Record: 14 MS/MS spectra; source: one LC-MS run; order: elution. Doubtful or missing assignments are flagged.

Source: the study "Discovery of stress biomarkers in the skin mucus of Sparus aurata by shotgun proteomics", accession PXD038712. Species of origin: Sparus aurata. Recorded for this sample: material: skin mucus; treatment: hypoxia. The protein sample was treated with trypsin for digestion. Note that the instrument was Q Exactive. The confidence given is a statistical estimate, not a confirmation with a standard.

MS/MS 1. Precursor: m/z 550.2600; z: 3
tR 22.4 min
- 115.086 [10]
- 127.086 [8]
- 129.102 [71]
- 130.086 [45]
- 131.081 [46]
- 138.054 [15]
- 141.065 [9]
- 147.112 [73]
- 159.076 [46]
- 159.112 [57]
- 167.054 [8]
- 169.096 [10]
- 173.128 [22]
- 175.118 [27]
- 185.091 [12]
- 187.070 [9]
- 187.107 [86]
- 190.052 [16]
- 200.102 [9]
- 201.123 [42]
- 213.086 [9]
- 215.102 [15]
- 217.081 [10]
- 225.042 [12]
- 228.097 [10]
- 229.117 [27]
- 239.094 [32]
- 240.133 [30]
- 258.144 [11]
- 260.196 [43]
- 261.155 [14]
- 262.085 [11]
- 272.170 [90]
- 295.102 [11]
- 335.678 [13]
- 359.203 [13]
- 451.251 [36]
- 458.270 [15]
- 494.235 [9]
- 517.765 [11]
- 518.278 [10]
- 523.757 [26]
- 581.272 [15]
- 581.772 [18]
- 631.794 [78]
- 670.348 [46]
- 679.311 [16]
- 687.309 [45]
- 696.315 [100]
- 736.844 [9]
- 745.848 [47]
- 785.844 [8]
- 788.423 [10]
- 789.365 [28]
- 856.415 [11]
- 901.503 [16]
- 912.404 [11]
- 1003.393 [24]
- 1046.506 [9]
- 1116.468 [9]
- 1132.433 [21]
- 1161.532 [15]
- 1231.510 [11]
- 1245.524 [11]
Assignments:
- 147.112: y1+ +K
- 260.196: y2+ +I
- 518.278: y4+ +EE
- 788.423: y6+ +NR
- 1046.506: y8+ +EE
- 523.757: y8++
- 1161.532: y9+ +D
- 581.272: y9++
- 631.794: y10++ +T
- 696.315: y11++ +E
- 745.848: y12++ +V
- 789.365: y13++ +S
- 159.076: b2+ +AS
- 258.144: b3+ +V
- 129.102: y1-H2O+
- 130.086: y1-NH3+
- 687.309: y11-H2O++
- 736.844: y12-H2O++
- 141.065: b2-H2O+
- 240.133: b3-H2O+
- 131.081: a2+
- 159.112: internal SV-CO
- 169.096: internal SV-H2O
- 187.107: internal SV
- 201.123: internal VE-CO
- 217.081: internal TD
- 229.117: internal VE
- 581.772: y9++ iso1
Peptide matches: {"ASVETDEENREEIK": 0.99}

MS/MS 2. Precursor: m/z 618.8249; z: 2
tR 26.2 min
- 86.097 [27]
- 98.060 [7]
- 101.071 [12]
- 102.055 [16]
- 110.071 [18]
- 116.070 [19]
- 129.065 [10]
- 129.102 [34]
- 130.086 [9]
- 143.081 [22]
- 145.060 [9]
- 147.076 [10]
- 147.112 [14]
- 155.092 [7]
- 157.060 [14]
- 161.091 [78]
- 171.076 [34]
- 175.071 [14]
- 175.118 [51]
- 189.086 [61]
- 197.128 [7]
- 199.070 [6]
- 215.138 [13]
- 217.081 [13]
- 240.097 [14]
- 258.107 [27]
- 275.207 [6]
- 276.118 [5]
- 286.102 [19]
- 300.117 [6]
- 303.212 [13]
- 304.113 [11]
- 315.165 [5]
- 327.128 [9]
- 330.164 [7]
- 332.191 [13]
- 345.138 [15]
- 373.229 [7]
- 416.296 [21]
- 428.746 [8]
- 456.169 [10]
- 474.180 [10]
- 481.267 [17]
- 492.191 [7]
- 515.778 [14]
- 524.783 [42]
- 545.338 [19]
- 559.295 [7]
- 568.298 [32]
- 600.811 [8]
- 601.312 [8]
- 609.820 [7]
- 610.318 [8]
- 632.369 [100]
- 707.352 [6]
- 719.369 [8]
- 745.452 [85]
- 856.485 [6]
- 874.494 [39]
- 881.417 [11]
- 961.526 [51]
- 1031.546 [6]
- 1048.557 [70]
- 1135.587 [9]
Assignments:
- 175.118: y1+ +R
- 303.212: y2+ +K
- 416.296: y3+ +L
- 545.338: y4+ +E
- 632.369: y5+ +S
- 745.452: y6+ +L
- 373.229: y6++
- 874.494: y7+ +E
- 961.526: y8+ +S
- 481.267: y8++
- 1048.557: y9+ +S
- 524.783: y9++
- 1135.587: y10+ +S
- 568.298: y10++
- 189.086: b2+ +TS
- 276.118: b3+ +S
- 492.191: b5+ +SE
- 856.485: y7-H2O+
- 428.746: y7-H2O++
- 515.778: y9-H2O++
- 559.295: y10-H2O++
- 171.076: b2-H2O+
- 258.107: b3-H2O+
- 345.138: b4-H2O+
- 474.180: b5-H2O+
- 161.091: a2+
- 609.820: p-H2O++
- 147.076: internal SS-CO
- 157.060: internal SS-H2O
- 175.071: internal SS
- 199.070: internal SE-H2O
- 217.081: internal SE
- 286.102: internal SSE-H2O
- 304.113: internal SSE
- 330.164: internal SEL
- 86.097: imm(L/I)
- 102.055: imm(E)
- 610.318: p-H2O++ iso1
Peptide matches: {"TSSSELSELKR": 0.99}

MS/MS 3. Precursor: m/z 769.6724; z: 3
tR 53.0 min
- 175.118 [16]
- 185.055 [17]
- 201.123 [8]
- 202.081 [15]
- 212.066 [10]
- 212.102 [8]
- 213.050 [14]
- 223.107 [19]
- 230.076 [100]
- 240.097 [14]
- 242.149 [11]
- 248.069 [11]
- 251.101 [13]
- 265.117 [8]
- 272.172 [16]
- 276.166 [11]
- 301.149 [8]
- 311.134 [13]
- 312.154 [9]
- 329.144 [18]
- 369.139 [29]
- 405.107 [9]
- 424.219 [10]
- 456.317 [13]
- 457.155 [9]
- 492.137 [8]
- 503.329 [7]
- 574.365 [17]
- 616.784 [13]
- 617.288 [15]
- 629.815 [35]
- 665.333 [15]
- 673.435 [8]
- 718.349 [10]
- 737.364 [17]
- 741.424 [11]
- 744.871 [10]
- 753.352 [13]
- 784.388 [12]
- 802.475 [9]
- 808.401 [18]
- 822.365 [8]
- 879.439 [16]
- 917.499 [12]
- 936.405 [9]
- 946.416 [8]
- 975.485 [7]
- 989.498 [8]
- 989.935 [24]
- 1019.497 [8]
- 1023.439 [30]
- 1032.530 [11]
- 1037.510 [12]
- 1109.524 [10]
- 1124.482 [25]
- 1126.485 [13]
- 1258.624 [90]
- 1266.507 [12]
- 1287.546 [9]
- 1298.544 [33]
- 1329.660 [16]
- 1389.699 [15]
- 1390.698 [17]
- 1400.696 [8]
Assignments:
- 503.329: y4+
- 574.365: y5+ +A
- 673.435: y6+ +V
- 802.475: y7+ +E
- 917.499: y8+ +D
- 1032.530: y9+ +D
- 1258.624: y11+ +PE
- 629.815: y11++
- 1329.660: y12+ +A
- 665.333: y12++
- 1400.696: y13+ +A
- 946.416: y17++
- 989.935: y18++ +S
- 230.076: b2+ +DN
- 329.144: b3+ +V
- 212.066: b2-H2O+
- 213.050: b2-NH3+
- 311.134: b3-H2O+
- 202.081: a2+
- 301.149: a3+
- 201.123: internal SL
- 248.069: internal SC[+57.0215]
- 405.107: internal C[+57.0215]ED
- 457.155: internal PEDD
- 492.137: internal SC[+57.0215]ED
Peptide matches: {"DNVSC[+57.0215]EDSAAPEDDEVASLRK": 0.99}

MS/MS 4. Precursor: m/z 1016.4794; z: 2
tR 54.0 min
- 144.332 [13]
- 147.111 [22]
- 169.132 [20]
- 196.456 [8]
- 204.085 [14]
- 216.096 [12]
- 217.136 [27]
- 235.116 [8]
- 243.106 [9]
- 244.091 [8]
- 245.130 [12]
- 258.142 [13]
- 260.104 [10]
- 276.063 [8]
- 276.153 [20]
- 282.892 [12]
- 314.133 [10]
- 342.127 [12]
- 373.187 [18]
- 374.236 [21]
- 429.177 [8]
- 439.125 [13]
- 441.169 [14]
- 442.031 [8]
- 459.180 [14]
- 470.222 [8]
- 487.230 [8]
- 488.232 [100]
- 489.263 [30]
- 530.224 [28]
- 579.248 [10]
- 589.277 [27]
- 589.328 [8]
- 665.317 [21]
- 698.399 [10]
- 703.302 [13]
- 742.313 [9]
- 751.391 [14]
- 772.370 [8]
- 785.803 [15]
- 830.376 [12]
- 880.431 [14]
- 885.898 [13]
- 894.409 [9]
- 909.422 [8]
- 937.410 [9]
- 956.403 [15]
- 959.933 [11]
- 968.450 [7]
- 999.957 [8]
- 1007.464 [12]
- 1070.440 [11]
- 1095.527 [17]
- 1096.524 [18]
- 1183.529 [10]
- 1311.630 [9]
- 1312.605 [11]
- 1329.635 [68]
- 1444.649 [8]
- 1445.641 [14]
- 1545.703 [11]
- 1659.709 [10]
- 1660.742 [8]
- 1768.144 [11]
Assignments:
- 147.111: y1+ +K
- 374.236: y3+ +NL
- 489.263: y4+ +D
- 751.391: y6+ +YV
- 880.431: y7+ +E
- 1095.527: y9+ +SQ
- 1329.635: y11+ +PH
- 665.317: y11++
- 1444.649: y12+ +D
- 1545.703: y13+ +T
- 830.376: y14++ +N
- 894.409: y15++ +Q
- 959.933: y16++ +M
- 245.130: b2+ +IM
- 373.187: b3+ +Q
- 487.230: b4+ +N
- 703.302: b6+ +TD
- 937.410: b8+ +PH
- 1311.630: y11-H2O+
- 1312.605: y11-NH3+
- 885.898: y15-NH3++
- 217.136: a2+
- 909.422: a8+
- 1007.464: p-H2O++
- 216.096: internal NT
- 235.116: internal PH
- 243.106: internal QN
- 260.104: internal MQ
- 314.133: internal TDP
- 459.180: internal QNTD
- 579.248: internal PHSQE
- 742.313: internal PHSQEY
- 1096.524: y9+ iso1
Peptide matches: {"IMQNTDPHSQEYVDNLK": 0.99}

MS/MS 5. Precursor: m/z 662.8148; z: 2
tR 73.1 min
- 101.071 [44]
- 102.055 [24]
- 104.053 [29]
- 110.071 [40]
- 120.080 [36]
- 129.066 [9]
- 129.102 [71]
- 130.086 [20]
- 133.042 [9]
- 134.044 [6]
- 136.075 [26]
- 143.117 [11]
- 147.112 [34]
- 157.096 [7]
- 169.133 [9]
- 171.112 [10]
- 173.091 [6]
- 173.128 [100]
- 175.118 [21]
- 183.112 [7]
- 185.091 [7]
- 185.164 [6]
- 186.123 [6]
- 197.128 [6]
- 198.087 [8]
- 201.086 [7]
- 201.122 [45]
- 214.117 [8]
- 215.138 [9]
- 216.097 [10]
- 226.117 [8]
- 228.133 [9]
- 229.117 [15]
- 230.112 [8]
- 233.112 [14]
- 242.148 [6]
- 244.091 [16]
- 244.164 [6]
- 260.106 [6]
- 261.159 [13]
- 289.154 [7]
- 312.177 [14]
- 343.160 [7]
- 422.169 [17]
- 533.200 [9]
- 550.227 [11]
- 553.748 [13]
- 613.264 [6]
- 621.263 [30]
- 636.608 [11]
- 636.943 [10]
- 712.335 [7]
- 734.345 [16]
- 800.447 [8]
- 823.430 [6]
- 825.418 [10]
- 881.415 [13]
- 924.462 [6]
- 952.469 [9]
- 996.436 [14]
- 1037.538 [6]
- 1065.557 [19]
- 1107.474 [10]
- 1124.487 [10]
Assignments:
- 147.112: y1+ +K
- 422.169: y3+ +C[+57.0215]D
- 550.227: y4+ +Q
- 621.263: y5+ +A
- 734.345: y6+ +L
- 881.415: y7+ +F
- 996.436: y8+ +D
- 201.122: b2+ +TV
- 129.102: y1-H2O+
- 130.086: y1-NH3+
- 533.200: y4-NH3+
- 1107.474: y9-NH3+
- 553.748: y9-H2O++
- 183.112: b2-H2O+
- 173.128: a2+
- 343.160: internal VQD
- 101.071: imm(Q)
- 120.080: imm(F)
- 133.042: imm(C(cam))
Peptide matches: {"TVQDFLAQC[+57.0215]DK": 0.99}

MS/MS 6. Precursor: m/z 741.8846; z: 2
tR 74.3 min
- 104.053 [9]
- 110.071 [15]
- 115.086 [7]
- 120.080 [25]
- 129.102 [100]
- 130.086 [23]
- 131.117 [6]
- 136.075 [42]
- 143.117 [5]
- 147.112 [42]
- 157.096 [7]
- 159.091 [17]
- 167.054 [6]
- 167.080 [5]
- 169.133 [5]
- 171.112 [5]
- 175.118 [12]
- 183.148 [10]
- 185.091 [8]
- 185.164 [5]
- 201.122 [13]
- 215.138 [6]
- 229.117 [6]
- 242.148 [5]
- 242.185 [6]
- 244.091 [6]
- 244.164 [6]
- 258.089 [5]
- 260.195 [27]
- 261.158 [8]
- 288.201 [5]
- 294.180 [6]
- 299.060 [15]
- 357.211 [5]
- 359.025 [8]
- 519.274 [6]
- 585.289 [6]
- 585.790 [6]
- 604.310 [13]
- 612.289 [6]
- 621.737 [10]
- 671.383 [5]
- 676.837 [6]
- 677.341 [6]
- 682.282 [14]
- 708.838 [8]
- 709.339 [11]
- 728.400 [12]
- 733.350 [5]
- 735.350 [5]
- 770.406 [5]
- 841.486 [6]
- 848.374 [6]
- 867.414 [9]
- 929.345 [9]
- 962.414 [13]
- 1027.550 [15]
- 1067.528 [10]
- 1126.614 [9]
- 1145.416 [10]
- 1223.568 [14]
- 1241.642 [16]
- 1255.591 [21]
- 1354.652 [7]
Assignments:
- 147.112: y1+ +K
- 260.195: y2+ +I
- 519.274: y5+ +SGD
- 867.414: y8+ +SNF
- 1067.528: y10+ +SI
- 1255.591: y12+ +GM
- 1354.652: y13+ +V
- 1223.568: b12+
- 612.289: b12++
- 129.102: y1-H2O+
- 130.086: y1-NH3+
- 242.185: y2-H2O+
- 357.211: y3-H2O+
- 104.053: imm(M)
- 120.080: imm(F)
Peptide matches: {"KVGMSISNFSGDIK": 0.99}

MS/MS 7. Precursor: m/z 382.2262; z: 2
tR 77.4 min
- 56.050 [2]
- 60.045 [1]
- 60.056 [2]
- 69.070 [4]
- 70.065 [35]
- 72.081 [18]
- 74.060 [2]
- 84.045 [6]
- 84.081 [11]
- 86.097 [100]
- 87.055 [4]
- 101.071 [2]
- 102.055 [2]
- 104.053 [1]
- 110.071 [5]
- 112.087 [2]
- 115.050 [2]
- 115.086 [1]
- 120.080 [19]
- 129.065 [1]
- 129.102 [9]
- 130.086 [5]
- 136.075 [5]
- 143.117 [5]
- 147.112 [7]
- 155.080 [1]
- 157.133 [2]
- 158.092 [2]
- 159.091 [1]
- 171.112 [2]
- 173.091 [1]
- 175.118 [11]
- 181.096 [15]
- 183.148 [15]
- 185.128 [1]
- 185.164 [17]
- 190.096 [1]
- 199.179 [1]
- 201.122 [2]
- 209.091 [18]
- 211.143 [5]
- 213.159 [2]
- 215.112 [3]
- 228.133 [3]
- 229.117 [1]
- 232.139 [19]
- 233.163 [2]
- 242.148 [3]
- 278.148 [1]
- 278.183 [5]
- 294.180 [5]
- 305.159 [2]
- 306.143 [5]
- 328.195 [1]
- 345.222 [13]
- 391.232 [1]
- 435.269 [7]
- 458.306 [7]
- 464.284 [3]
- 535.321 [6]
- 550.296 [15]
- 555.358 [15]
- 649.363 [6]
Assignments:
- 175.118: y1+ +R
- 232.139: y2+ +G
- 345.222: y3+ +I
- 458.306: y4+ +L
- 555.358: y5+ +P
- 278.183: y5++
- 209.091: b2+ +[-17.0265]-QP
- 306.143: b3+ +P
- 158.092: y1-NH3+
- 215.112: y2-NH3+
- 328.195: y3-NH3+
- 84.045: a1+
- 181.096: a2+
- 278.148: a3+
- 143.117: internal IG-CO
- 171.112: internal IG
- 183.148: internal PL-CO
- 211.143: internal PL
- 70.065: imm(P)
- 86.097: imm(L/I)
- 101.071: imm(Q)
- 112.087: imm(R-NH3)
Peptide matches: {"[-17.0265]-QPPLIGR": 0.99}

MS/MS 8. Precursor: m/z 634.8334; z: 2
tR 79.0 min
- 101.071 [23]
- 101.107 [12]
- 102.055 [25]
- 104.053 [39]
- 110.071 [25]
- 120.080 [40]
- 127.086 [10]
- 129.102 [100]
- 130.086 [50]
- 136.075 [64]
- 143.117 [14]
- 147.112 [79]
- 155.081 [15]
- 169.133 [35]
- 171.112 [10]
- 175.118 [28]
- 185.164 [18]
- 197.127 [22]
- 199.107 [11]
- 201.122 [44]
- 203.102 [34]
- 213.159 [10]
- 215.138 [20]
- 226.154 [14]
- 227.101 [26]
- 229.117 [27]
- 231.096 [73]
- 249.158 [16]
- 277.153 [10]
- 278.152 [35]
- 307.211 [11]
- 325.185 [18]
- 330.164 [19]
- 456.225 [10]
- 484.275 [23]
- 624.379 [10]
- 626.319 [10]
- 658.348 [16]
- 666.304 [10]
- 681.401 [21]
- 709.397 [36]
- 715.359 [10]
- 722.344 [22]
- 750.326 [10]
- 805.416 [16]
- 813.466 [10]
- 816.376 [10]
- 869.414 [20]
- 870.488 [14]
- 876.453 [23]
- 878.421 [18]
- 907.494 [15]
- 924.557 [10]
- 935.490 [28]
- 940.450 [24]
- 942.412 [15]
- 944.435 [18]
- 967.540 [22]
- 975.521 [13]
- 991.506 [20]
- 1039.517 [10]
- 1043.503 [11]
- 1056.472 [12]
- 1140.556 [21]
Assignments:
- 147.112: y1+ +K
- 278.152: y2+ +M
- 816.376: y6+
- 944.435: y7+ +Q
- 1043.503: y8+ +V
- 1140.556: y9+ +P
- 226.154: b2+ +KP
- 715.359: b6+
- 878.421: b7+ +Y
- 991.506: b8+ +L
- 129.102: y1-H2O+
- 130.086: y1-NH3+
- 307.211: b3-H2O+
- 101.107: a1+
- 626.319: p-NH3++
- 325.185: internal PVQ
- 456.225: internal PVQM
- 750.326: internal PVQMMY
- 101.071: imm(Q)
- 104.053: imm(M)
- 136.075: imm(Y)
Peptide matches: {"KPVQMMYLMK": 0.99}

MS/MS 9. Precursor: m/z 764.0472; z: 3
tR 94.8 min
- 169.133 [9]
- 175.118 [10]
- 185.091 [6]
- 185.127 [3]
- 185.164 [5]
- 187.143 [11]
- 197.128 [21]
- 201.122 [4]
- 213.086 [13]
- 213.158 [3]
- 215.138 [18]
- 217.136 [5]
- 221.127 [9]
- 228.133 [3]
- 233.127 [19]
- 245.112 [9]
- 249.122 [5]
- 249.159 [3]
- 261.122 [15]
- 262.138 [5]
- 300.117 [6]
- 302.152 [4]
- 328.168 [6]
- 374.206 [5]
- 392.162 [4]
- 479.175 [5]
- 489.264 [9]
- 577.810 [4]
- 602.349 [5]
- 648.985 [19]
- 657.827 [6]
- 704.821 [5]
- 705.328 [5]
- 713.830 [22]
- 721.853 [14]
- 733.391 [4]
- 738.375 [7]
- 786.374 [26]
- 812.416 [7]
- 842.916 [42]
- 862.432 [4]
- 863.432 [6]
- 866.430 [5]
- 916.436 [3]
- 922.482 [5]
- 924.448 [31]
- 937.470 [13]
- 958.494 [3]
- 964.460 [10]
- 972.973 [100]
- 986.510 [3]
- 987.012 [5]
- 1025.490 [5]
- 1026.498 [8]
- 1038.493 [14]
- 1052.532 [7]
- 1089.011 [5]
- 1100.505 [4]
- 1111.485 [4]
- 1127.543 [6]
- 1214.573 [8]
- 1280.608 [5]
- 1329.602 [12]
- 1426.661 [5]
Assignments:
- 175.118: y1+ +R
- 812.416: y6+
- 577.810: y9++ +SVR
- 657.827: y10++ +C[+57.0215]
- 721.853: y11++ +Q
- 786.374: y12++ +E
- 842.916: y13++ +L
- 924.448: y14++ +Y
- 972.973: y15++ +P
- 648.985: y15+++
- 1038.493: y16++ +M
- 1089.011: y17++ +T
- 215.138: b2+ +LT
- 964.460: y15-NH3++
- 197.128: b2-H2O+
- 328.168: b3-H2O+
- 187.143: a2+
- 233.127: internal PY-CO
- 261.122: internal PY
- 374.206: internal PYL
- 392.162: internal MPY
Peptide matches: {"LTMPYLEQC[+57.0215]SVRPQFHQR": 0.99}

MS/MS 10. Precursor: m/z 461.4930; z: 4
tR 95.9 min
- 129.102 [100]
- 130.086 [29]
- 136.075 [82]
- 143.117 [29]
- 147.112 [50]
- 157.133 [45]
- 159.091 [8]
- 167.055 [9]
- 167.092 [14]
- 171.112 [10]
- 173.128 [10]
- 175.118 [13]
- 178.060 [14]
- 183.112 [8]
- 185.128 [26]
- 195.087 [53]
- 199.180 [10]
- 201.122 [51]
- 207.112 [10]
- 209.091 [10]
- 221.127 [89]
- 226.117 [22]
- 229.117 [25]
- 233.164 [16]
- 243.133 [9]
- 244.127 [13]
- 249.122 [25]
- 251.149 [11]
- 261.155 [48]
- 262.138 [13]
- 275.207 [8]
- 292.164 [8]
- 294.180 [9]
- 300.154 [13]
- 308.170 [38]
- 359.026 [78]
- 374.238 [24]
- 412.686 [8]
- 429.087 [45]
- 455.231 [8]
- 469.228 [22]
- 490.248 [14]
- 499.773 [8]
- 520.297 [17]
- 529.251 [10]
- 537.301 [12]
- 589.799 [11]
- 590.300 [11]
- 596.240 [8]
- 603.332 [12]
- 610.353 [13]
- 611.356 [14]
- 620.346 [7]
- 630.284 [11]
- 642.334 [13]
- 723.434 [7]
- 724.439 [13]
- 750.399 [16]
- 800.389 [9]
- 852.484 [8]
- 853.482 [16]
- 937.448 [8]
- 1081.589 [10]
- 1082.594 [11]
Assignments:
- 147.112: y1+ +K
- 261.155: y2+ +N
- 374.238: y3+ +I
- 537.301: y4+ +Y
- 171.112: b2+ +LG
- 308.170: b3+ +H
- 800.389: b7+
- 937.448: b8+ +H
- 469.228: b8++
- 589.799: b10++ +LQ
- 129.102: y1-H2O+
- 130.086: y1-NH3+
- 244.127: y2-NH3+
- 143.117: a2+
- 136.075: imm(Y)
- 590.300: b10++ iso1
Peptide matches: {"LGHISEYHLQQYINK": 0.99}

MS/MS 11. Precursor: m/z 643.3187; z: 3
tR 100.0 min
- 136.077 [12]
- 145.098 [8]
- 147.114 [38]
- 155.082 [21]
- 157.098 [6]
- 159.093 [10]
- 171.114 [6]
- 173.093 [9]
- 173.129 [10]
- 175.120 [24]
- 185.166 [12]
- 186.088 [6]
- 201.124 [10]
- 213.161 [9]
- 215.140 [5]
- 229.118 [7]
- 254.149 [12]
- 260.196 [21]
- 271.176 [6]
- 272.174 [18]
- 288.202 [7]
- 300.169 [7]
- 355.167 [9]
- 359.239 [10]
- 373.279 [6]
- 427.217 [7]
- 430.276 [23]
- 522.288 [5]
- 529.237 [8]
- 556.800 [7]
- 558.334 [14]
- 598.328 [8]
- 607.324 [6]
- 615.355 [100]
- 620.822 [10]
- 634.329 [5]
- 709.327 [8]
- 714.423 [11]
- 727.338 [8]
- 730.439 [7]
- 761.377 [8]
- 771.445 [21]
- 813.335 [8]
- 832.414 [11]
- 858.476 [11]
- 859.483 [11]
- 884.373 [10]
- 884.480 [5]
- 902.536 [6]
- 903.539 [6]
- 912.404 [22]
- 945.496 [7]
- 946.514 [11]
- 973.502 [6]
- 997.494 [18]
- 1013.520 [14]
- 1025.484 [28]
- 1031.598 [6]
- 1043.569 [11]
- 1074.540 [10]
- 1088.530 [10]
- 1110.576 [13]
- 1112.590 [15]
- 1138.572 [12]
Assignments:
- 175.120: y1+ +R
- 288.202: y2+ +I
- 359.239: y3+ +A
- 430.276: y4+ +A
- 558.334: y5+ +Q
- 615.355: y6+ +G
- 714.423: y7+ +V
- 771.445: y8+ +G
- 858.476: y9+ +S
- 973.502: y10+ +D
- 1088.530: y11+ +D
- 300.169: b2+ +WI
- 529.237: b4+ +DN
- 727.338: b6+ +PT
- 271.176: y2-NH3+
- 598.328: y6-NH3+
- 709.327: b6-H2O+
- 272.174: a2+
- 427.217: internal PTID
- 159.093: imm(W)
- 859.483: y9+ iso1
Peptide matches: {"WIDNPTIDDSGVGQAAIR": 0.99}
Another precursor seems to contribute: LVELAEALESGR (2+), giving b2+ 213.161, y7+ 761.377, y8+ 832.414, y9+ 945.496, y10+ 1074.540

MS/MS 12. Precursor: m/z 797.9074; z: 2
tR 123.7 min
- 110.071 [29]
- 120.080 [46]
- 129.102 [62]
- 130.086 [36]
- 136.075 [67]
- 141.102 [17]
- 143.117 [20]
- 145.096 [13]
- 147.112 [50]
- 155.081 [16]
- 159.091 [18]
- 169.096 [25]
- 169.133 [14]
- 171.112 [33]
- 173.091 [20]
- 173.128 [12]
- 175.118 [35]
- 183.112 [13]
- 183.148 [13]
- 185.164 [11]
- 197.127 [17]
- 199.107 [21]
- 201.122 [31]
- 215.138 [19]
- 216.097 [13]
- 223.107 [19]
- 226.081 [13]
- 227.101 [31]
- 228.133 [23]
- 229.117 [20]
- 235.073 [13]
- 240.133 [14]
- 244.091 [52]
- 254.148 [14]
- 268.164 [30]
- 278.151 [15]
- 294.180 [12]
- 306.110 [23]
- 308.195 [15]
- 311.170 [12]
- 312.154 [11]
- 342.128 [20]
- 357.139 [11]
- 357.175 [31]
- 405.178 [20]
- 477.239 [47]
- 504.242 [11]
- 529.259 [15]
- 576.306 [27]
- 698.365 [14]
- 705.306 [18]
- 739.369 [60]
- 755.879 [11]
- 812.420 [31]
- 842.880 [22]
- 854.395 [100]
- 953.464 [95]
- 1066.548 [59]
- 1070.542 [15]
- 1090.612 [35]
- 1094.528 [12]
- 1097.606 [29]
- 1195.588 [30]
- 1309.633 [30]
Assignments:
- 175.118: y1+ +R
- 477.239: y4+ +STN
- 576.306: y5+ +V
- 739.369: y6+ +Y
- 854.395: y7+ +D
- 953.464: y8+ +V
- 1066.548: y9+ +L
- 1195.588: y10+ +E
- 1309.633: y11+ +N
- 173.091: b2+ +AT
- 529.259: b5+ +LNE
- 155.081: b2-H2O+
- 268.164: b3-H2O+
- 145.096: a2+
- 357.175: internal LNE
- 136.075: imm(Y)
Peptide matches: {"ATLNELVDYVSTNR": 0.99}

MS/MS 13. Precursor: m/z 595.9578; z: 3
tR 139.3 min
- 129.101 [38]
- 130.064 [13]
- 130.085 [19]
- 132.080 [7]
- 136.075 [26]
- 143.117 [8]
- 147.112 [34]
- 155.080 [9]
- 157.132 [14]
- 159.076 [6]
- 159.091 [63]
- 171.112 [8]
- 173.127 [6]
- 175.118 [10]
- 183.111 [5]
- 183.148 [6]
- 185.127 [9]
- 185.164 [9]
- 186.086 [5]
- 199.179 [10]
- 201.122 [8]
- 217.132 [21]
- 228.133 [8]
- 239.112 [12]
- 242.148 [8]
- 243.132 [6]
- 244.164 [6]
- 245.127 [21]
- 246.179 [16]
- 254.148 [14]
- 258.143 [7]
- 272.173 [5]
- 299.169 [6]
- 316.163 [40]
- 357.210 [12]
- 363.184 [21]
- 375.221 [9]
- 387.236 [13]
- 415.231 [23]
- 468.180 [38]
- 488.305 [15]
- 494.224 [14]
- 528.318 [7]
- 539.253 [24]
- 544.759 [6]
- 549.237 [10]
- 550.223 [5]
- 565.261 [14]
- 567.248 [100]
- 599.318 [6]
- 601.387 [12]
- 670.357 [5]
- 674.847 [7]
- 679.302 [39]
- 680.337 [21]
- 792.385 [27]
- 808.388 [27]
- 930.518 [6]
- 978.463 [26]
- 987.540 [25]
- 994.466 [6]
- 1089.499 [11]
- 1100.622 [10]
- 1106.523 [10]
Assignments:
- 147.112: y1+ +K
- 363.184: y3+ +SE
- 494.224: y4+ +M
- 565.261: y5+ +A
- 679.302: y6+ +N
- 792.385: y7+ +L
- 978.463: y8+ +W
- 1106.523: y9+ +Q
- 239.112: b2+ +HT
- 468.180: b4+ +DN
- 567.248: b5+ +V
- 680.337: b6+ +I
- 808.388: b7+ +Q
- 994.466: b8+ +W
- 129.101: y1-H2O+
- 130.085: y1-NH3+
- 258.143: y2-H2O+
- 1089.499: y9-NH3+
- 544.759: y9-H2O++
- 549.237: b5-H2O+
- 550.223: b5-NH3+
- 539.253: a5+
- 186.086: internal NA
- 228.133: internal LN
- 242.148: internal IQ
- 299.169: internal LNA
- 159.091: imm(W)
Peptide matches: {"HTDNVIQWLNAMSEK": 0.99}

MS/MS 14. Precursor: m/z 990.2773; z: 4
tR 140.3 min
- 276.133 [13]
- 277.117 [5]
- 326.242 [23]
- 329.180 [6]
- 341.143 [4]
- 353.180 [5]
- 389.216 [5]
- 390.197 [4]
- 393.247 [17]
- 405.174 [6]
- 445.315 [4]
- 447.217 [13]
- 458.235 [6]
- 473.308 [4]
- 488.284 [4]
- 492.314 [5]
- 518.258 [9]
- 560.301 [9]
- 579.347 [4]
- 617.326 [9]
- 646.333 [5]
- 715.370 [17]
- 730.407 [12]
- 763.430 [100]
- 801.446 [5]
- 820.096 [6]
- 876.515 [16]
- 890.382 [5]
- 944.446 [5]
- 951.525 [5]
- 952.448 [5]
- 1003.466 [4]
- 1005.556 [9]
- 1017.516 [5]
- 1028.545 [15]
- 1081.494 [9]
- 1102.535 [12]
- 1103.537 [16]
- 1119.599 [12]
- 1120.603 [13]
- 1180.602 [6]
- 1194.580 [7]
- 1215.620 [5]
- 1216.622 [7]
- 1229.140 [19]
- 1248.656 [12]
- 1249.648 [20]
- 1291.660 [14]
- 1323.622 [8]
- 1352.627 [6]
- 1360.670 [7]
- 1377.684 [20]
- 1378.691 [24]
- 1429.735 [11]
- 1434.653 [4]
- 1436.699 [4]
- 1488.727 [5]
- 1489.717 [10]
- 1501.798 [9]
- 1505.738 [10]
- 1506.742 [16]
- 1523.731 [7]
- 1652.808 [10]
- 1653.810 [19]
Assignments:
- 1429.735: y13+
- 715.370: y13++
- 1229.140: y23++
- 277.117: b2+ +FE
- 390.197: b3+ +L
- 951.525: b8+
- 1291.660: b11+ +PDQ
- 646.333: b11++
- 1501.798: b13+ +PL
Peptide matches: {"FELITHPLPDQPLPPQSTLPHGLPPTSLSLETEVEK": 0.60}